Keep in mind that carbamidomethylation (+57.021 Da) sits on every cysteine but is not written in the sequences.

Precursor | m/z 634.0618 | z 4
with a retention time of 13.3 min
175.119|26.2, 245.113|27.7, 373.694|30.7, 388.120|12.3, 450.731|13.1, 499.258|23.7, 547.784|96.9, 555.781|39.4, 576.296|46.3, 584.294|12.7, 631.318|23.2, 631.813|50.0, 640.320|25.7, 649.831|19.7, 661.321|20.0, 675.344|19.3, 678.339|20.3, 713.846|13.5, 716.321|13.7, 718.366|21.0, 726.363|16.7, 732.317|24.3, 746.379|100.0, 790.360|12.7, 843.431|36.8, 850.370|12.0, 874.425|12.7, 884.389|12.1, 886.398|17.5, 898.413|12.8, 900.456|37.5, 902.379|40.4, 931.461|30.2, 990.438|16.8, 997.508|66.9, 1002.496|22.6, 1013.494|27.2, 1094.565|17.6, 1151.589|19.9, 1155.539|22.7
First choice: GETGAPGLKGENGLPGENGAPGPM(+15.99)GPR
Certainty: low, 60%
Alternatives: something else - low, 40%
Assigned peaks: 175.119 = y1, 499.258 = b11 2+, 718.366 = b16 2+, 997.508 = b11, 1002.496 = y21-NH3 2+, 1155.539 = y12

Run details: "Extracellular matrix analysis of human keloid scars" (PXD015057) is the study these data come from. Species sampled: Homo sapiens. Sample details: material: dermis (de-epithelialized skin); extract: 0.5 M sodium chloride (loosely bound ECM fraction). Proteins were proteolysed with trypsin. The mass spectrometer used for acquisition was Q Exactive.